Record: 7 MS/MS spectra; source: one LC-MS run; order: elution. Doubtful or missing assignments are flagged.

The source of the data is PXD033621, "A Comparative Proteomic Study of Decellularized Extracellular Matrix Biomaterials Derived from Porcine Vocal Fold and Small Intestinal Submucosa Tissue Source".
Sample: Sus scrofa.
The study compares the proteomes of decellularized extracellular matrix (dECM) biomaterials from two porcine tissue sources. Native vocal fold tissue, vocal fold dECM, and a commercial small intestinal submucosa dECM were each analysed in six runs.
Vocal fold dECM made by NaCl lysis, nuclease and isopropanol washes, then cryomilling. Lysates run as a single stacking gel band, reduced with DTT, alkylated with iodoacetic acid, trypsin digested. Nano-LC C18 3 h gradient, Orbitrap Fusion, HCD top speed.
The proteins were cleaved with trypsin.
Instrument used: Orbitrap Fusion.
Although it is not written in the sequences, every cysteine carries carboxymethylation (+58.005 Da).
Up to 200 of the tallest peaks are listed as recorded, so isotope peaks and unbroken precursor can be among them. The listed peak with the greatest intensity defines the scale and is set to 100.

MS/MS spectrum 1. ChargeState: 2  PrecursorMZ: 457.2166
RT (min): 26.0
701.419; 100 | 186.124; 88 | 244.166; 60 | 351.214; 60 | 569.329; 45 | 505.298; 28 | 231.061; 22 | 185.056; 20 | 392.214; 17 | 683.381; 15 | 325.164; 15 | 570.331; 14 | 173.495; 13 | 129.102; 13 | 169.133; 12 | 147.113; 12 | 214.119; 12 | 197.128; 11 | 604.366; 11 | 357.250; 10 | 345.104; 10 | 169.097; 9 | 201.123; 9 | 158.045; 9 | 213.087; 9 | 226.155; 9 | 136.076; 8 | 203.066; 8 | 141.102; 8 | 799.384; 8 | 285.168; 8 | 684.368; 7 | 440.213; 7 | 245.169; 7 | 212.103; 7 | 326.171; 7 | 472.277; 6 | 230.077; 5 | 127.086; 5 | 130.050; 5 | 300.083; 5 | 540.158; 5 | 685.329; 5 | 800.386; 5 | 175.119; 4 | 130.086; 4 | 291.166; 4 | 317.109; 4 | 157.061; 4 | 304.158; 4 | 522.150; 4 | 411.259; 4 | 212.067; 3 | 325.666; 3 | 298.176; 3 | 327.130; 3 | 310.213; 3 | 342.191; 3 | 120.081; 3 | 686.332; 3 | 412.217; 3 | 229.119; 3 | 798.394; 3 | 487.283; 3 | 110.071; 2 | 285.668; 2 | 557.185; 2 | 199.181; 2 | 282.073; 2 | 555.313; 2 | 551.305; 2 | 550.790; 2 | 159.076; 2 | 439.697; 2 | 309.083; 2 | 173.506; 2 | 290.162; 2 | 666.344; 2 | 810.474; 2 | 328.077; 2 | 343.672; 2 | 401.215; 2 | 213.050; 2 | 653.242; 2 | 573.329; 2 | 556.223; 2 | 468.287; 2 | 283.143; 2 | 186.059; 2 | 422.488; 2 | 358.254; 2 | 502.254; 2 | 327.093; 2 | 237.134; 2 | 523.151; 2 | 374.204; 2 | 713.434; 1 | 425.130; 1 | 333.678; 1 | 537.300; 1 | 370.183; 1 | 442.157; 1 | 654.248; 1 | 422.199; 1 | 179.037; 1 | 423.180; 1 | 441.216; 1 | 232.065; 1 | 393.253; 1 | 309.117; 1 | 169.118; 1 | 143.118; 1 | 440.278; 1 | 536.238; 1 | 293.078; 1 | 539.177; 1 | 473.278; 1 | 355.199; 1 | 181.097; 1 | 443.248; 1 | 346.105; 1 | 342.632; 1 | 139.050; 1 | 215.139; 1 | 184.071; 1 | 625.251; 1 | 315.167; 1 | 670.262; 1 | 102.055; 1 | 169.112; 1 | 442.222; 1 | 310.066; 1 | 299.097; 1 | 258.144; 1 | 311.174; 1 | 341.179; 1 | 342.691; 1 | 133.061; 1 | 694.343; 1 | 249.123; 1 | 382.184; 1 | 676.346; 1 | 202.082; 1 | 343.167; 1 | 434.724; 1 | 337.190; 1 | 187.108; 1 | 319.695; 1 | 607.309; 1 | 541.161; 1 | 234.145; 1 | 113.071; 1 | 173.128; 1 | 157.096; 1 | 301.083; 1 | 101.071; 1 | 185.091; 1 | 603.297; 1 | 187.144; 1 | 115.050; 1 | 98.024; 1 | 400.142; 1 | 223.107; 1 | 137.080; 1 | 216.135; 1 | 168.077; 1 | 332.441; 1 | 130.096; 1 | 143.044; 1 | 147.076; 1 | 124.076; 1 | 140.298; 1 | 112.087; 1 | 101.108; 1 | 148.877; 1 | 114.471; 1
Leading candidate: NDN(+0.98)PDIPK
Confidence: tentative, 45%
Alternatives: N(+0.98)DNPDIPK [tentative, 45%]
Interpreted peaks, assuming the first: immonium K (101.108) | y1-H2O (129.102) | y1-NH3 (130.086) | y1 (147.113) | a2 (202.082) | b2-H2O (212.067) | b2-NH3 (213.050) | y2-H2O (226.155) | b2 (230.077) | y2 (244.166) | y2 M+1 (245.169) | y5 2+ (285.168) | y5 2+ M+1 (285.668) | a3 (317.109) | PDI internal (326.171) | b3-H2O (327.093) | b3-NH3 (328.077) | y6-H2O 2+ (333.678) | b3 (345.104) | b3 M+1 (346.105) | y3 (357.250) | y3 M+1 (358.254) | b4-NH3 (425.130) | b4 (442.157) | y4 (472.277) | y4 M+1 (473.278) | b5-H2O (539.177) | b5-NH3 (540.158) | b5-NH3 M+1 (541.161) | b5 (557.185) | y5 (569.329) | y5 M+1 (570.331) | b6-NH3 (653.242) | b6-NH3 M+1 (654.248) | y6-H2O (666.344) | b6 (670.262) | y7 (799.384) | y7 M+1 (800.386)

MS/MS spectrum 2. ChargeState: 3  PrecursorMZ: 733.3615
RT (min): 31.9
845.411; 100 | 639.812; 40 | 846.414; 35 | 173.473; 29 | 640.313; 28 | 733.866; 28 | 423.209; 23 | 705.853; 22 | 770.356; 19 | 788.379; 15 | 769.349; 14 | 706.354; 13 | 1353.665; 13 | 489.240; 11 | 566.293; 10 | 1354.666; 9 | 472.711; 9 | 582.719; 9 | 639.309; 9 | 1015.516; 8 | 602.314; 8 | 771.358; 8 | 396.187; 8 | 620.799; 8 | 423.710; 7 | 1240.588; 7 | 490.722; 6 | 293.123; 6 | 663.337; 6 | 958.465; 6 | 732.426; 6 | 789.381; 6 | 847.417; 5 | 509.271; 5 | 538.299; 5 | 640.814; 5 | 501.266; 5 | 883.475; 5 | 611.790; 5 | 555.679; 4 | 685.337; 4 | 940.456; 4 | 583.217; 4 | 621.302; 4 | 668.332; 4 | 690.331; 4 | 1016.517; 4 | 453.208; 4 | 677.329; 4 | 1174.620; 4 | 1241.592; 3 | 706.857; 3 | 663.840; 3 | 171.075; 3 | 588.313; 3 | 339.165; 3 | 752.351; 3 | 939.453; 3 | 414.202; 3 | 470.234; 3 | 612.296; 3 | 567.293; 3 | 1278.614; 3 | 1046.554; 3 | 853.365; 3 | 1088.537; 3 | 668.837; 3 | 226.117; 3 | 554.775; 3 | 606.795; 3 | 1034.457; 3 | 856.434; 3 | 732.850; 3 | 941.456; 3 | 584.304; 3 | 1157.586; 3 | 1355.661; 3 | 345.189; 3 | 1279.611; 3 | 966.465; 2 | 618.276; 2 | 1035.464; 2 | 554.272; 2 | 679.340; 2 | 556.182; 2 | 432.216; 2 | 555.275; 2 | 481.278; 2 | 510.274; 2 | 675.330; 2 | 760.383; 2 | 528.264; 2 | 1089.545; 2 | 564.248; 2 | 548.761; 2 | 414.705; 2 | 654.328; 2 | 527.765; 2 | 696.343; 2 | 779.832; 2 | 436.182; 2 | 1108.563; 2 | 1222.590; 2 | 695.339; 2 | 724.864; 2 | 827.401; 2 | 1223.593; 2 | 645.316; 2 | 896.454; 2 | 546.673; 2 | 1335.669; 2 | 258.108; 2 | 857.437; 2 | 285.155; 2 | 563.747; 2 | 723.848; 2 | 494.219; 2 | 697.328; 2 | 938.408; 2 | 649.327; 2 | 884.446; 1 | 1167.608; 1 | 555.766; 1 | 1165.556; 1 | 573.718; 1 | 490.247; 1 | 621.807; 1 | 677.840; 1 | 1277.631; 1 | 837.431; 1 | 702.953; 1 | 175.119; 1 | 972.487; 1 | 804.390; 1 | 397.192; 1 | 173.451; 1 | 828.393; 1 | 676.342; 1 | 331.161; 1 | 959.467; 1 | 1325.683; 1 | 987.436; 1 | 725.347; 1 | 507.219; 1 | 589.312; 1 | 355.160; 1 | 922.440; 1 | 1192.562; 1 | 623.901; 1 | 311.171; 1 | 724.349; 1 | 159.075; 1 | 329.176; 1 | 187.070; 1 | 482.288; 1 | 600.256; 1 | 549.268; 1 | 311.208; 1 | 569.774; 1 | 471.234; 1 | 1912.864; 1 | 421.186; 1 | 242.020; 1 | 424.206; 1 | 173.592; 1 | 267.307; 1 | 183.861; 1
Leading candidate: none found

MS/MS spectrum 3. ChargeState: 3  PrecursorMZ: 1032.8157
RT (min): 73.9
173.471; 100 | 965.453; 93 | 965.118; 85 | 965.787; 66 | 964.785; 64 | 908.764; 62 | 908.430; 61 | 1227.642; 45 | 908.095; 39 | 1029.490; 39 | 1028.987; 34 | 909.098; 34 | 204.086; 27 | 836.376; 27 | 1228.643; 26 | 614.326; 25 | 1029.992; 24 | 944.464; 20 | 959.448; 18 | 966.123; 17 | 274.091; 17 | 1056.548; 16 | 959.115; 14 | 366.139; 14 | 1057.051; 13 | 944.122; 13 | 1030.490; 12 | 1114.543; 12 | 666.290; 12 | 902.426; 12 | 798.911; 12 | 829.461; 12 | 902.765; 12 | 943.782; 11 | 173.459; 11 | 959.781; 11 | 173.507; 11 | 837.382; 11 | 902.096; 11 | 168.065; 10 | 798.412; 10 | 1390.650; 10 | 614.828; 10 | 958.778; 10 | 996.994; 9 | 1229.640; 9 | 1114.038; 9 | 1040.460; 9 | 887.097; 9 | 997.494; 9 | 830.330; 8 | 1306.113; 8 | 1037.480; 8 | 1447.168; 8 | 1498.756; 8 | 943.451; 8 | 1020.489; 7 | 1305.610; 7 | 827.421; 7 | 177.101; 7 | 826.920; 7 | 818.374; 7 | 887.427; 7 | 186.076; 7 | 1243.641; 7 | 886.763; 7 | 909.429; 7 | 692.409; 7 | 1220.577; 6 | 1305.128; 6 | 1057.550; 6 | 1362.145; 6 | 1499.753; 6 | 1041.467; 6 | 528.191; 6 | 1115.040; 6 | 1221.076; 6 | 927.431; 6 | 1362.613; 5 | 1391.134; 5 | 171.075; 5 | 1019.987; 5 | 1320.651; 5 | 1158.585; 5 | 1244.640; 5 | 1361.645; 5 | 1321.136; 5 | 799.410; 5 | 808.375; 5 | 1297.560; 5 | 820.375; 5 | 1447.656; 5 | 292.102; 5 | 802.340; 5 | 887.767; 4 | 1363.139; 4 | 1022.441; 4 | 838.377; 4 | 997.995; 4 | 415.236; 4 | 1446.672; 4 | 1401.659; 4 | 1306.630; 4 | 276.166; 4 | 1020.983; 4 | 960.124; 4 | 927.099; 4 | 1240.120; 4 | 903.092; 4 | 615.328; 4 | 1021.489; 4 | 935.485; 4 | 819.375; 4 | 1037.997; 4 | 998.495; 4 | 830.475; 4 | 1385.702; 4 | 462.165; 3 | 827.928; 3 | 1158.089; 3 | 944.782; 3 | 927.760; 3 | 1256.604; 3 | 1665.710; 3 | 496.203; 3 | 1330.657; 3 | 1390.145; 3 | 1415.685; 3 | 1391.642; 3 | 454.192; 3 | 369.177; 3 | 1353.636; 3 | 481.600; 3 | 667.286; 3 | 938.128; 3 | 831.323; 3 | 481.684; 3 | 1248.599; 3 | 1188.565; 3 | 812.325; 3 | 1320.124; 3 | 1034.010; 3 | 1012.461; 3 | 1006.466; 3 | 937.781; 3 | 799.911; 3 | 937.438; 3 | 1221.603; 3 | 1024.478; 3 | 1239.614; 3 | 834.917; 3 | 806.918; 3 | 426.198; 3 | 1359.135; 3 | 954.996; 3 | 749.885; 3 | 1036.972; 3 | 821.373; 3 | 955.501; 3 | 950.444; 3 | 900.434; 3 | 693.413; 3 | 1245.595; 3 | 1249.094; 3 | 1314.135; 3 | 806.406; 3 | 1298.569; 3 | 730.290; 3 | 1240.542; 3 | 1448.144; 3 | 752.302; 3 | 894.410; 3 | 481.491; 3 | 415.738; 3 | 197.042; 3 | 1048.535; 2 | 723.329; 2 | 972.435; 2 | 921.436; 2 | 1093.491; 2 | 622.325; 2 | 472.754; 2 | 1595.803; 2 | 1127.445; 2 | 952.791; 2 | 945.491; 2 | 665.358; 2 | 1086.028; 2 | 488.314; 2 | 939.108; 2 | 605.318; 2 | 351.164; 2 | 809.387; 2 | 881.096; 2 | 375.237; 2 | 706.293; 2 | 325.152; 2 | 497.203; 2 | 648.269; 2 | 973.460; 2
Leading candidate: GFP(+15.99)GP(+15.99)P(+15.99)GPDGLP(+15.99)GSM(+15.99)GPP(+15.99)GTPSVDHGFLVTR
Confidence: tentative, 60%
Alternatives: GFP(+15.99)GPP(+15.99)GP(+15.99)DGLP(+15.99)GSM(+15.99)GPP(+15.99)GTPSVDHGFLVTR [doubtful, 15%]; other [doubtful, 25%]
Interpreted peaks, assuming the first: a2 (177.101) | y2 (276.166) | GPP(+15.99)G internal (325.152) | PP(+15.99)GT internal (369.177) | y3 (375.237) | y7 2+ (415.236) | y7 2+ M+1 (415.738) | P(+15.99)GP(+15.99)P(+15.99)G internal (454.192) | P(+15.99)GSM(+15.99)G internal (462.165) | y8 2+ (472.754) | y4 (488.314) | P(+15.99)P(+15.99)GPD internal (496.203) | P(+15.99)P(+15.99)GPD internal M+1 (497.203) | y11-H2O 2+ (605.318) | y11 2+ (614.326) | y11 2+ M+1 (614.828) | y11 2+ M+2 (615.328) | y6 (692.409) | y6 M+1 (693.413) | y14 2+ (749.885) | y15 2+ (798.412) | y15 2+ M+1 (798.911) | y15 2+ M+2 (799.410) | y15 2+ M+3 (799.911) | y16 2+ (826.920) | y16 2+ M+1 (827.421) | y16 2+ M+2 (827.928) | y7 (829.461) | y17 2+ (900.434) | y28 3+ (927.099) | y28 3+ M+1 (927.431) | y28 3+ M+2 (927.760) | y29 3+ (964.785) | y29 3+ M+1 (965.118) | y29 3+ M+2 (965.453) | y29 3+ M+3 (965.787) | y20-CH4SO 2+ (996.994) | y20-CH4SO 2+ M+1 (997.494) | y20-CH4SO 2+ M+2 (997.995) | y20-CH4SO 2+ M+3 (998.495) | y20-H2O 2+ (1019.987) | y20-H2O 2+ M+1 (1020.489) | y20-H2O 2+ M+2 (1020.983) | y20-H2O 2+ M+3 (1021.489) | b11-H2O (1022.441) | y20 2+ (1028.987) | y20 2+ M+1 (1029.490) | y20 2+ M+2 (1029.992) | y20 2+ M+3 (1030.490) | b11 (1040.460) | b11 M+1 (1041.467) | y22 2+ (1114.038) | y22 2+ M+1 (1114.543) | y22 2+ M+2 (1115.040) | y11 (1227.642) | y11 M+1 (1228.643) | y11 M+2 (1229.640) | y25 2+ (1248.599) | y25 2+ M+1 (1249.094) | b14 (1297.560) | b14 M+1 (1298.569) | y26 2+ (1305.128) | y27 2+ (1361.645) | y27 2+ M+1 (1362.145) | y13 (1385.702) | y28 2+ (1390.145) | y28 2+ M+1 (1390.650) | y29 2+ (1446.672) | y29 2+ M+1 (1447.168) | y14 (1498.756) | y14 M+1 (1499.753) | y15 (1595.803)

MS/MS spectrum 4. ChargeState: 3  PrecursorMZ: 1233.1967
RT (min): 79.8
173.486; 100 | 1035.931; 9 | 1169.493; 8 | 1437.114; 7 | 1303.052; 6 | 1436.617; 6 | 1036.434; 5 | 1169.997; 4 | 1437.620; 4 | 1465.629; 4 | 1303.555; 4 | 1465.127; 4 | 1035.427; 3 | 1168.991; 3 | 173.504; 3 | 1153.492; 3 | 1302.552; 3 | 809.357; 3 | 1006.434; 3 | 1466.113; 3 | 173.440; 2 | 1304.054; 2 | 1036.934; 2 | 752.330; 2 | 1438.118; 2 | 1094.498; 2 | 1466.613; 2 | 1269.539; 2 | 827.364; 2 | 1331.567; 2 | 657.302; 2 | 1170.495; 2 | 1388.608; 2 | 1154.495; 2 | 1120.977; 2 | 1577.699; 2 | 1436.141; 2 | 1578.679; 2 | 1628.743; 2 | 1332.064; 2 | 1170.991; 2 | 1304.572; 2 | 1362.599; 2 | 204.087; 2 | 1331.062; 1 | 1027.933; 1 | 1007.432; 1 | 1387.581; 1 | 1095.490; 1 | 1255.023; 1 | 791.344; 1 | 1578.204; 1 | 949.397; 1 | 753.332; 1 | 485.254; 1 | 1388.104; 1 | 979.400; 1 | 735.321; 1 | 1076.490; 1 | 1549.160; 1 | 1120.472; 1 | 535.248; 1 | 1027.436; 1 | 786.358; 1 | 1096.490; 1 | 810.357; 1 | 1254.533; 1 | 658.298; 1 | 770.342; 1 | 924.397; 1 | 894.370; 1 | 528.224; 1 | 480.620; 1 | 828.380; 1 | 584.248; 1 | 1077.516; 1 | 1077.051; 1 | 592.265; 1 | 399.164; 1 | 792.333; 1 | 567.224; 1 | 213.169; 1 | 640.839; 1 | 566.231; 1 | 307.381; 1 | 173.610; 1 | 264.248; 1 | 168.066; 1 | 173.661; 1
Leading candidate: GSQGSQGPAGPP(+15.99)GPP(+15.99)GPP(+15.99)GP(+15.99)P(+15.99)GPSGGGYDFGYEGDFYR
Confidence: doubtful, 35%
Alternatives: other [leaning, 65%]
Interpreted peaks: b5-H2O (399.164) | y3 (485.254) | b7-H2O (584.248) | y5 (657.302) | b9-H2O (752.330) | b9-H2O M+1 (753.332) | b9 (770.342) | y6 (786.358) | b10-H2O (809.357) | b10-H2O M+1 (810.357) | b10 (827.364) | y7 (949.397) | y8 (1006.434) | y8 M+1 (1007.432) | y19 2+ (1035.427) | b13-H2O (1076.490) | b13 (1094.498) | y21 2+ (1120.472) | y21 2+ M+1 (1120.977) | y9 (1153.492) | y9 M+1 (1154.495) | y22 2+ (1168.991) | y22 2+ M+1 (1169.493) | y22 2+ M+2 (1169.997) | y22 2+ M+3 (1170.495) | y25 2+ (1302.552) | y25 2+ M+1 (1303.052) | y25 2+ M+2 (1303.555) | y25 2+ M+3 (1304.054) | y26 2+ (1331.062) | y26 2+ M+1 (1331.567) | y26 2+ M+2 (1332.064) | y27 2+ (1387.581) | y28 2+ (1436.141) | b19 (1628.743)

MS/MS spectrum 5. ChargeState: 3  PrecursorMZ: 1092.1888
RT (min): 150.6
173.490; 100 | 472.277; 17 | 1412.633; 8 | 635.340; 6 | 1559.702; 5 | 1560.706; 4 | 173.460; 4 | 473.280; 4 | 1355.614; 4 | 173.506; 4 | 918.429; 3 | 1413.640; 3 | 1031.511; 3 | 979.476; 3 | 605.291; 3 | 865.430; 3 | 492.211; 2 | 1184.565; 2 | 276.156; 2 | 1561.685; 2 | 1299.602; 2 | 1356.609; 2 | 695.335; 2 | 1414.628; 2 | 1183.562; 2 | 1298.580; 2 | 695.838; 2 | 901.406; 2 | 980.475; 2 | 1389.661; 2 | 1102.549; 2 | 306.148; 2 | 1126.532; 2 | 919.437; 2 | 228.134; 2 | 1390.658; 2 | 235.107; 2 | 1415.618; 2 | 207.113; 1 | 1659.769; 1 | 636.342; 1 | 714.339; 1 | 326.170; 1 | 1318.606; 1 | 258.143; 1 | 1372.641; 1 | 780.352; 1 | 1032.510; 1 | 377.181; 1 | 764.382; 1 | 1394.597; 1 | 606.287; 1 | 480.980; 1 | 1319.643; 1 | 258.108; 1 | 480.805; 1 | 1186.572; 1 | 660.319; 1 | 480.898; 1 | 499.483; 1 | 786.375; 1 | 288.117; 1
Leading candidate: AYAADIANQLATDAVQVFGGN(+0.98)GFNTEYPVEK
Confidence: confident, 98%
Chemical formula: C146H216N36O50 | Bonds covered: 21 of 30 | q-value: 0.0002
Interpreted peaks: a2 (207.113) | VQ internal (228.134) | b2 (235.107) | AAD internal (258.108) | y2-H2O (258.143) | y2 (276.156) | ATD internal (288.117) | b3 (306.148) | PVE internal (326.170) | b4 (377.181) | y4 (472.277) | y4 M+1 (473.280) | b5 (492.211) | b6 (605.291) | y5 (635.340) | y5 M+1 (636.342) | y6 (764.382) | y14 2+ (780.352) | y7 (865.430) | b9-NH3 (901.406) | b9 (918.429) | b9 M+1 (919.437) | y8 (979.476) | y8 M+1 (980.475) | b10 (1031.511) | b10 M+1 (1032.510) | b11 (1102.549) | y9 (1126.532) | y10 (1183.562) | y10 M+1 (1184.565) | b12-NH3 (1186.572) | y11 (1298.580) | y12 (1355.614) | y12 M+1 (1356.609) | b14-NH3 (1372.641) | b14 (1389.661) | b14 M+1 (1390.658) | y13 (1412.633) | y13 M+1 (1413.640) | y14 (1559.702) | y14 M+1 (1560.706)

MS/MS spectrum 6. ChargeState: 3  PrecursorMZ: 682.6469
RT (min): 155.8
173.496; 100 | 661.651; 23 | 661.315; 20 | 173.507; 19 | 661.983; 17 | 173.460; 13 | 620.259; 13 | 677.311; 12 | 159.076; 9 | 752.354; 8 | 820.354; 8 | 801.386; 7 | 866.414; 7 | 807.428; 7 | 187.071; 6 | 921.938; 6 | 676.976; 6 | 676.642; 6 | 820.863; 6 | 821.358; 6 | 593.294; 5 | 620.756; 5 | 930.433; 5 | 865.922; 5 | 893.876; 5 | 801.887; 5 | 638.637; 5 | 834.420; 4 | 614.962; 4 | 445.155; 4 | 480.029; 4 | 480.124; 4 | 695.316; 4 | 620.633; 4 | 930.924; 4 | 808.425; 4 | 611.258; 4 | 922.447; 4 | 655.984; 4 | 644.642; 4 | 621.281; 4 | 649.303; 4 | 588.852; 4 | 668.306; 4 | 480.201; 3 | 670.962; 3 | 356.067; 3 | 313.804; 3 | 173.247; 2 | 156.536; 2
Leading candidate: DAEEVISQTIDTIADM(+15.99)IK with a calcium ion in place of two protons (+37.947 Da) (unlocalised)
Confidence: tentative, 40%
Alternatives: other [tentative, 60%]
Interpreted peaks: a2 (159.076) | b2 (187.071) | b4 (445.155) | y5 (593.294) | precursor-CH4SO 3+ (661.315) | precursor-CH4SO 3+ M+1 (661.651) | precursor-CH4SO 3+ M+2 (661.983) | precursor-H2O 3+ (676.642) | precursor-H2O 3+ M+1 (676.976) | precursor-H2O 3+ M+2 (677.311) | y12 2+ (695.316) | y14 2+ (801.386) | y14 2+ M+1 (801.887) | y7 (807.428) | y7 M+1 (808.425) | y16 2+ (930.433)

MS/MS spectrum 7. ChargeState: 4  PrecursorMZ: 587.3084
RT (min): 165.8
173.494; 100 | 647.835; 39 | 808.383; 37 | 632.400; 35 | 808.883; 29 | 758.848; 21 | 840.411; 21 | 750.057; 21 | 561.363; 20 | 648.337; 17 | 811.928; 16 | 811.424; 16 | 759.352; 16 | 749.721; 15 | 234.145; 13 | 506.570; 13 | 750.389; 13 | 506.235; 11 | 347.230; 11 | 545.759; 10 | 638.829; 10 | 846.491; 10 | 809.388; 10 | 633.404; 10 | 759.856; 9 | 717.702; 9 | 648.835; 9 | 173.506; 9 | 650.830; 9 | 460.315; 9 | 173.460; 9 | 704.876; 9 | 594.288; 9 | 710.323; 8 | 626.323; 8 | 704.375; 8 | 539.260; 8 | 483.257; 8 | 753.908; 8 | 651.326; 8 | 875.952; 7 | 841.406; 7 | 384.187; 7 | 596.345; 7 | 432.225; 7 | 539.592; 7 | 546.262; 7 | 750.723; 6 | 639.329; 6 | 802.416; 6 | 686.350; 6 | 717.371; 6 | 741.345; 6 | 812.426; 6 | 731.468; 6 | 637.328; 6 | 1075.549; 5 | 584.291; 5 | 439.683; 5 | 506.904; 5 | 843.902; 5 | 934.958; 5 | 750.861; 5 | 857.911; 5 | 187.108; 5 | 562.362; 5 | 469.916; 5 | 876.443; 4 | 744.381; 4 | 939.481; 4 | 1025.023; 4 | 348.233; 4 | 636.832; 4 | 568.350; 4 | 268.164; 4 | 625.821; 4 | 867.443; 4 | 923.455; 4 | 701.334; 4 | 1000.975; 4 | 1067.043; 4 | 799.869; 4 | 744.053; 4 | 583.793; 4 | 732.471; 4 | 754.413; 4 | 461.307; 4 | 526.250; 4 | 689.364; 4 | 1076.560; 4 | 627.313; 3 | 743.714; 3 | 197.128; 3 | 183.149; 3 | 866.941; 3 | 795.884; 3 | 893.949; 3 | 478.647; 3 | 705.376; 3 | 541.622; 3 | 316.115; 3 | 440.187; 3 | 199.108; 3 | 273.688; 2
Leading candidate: VPTANLEDVLPLAEDVATILSK with a calcium ion in place of two protons (+37.947 Da); the site is not settled
Confidence: fairly confident, 90%
Protein's organism: Sus scrofa
Interpreted peaks: b2 (197.128) | y2 (234.145) | y3 (347.230) | y3 M+1 (348.233) | PTAN internal (384.187) | y4 (460.315) | b5 (483.257) | y5 (561.363) | y5 M+1 (562.362) | a6 (568.350) | b6 (596.345) | y6 (632.400) | y6 M+1 (633.404) | y12-H2O 2+ (638.829) | y12-H2O 2+ M+1 (639.329) | y12 2+ (647.835) | y12 2+ M+1 (648.337) | y12 2+ M+2 (648.835) | y13 2+ (704.375) | y13 2+ M+1 (704.876) | y13 2+ M+2 (705.376) | y7 (731.468) | y7 M+1 (732.471) | y14 2+ (753.908) | y14 2+ M+1 (754.413) | y15-H2O 2+ (802.416) | y15 2+ (811.424) | y15 2+ M+1 (811.928) | y15 2+ M+2 (812.426) | b8 (840.411) | y8 (846.491) | y16-H2O 2+ (866.941) | y16-H2O 2+ M+1 (867.443) | y16 2+ (875.952) | b9 (939.481) | y19 2+ (1025.023) | y20-NH3 2+ (1067.043) | y20 2+ (1075.549)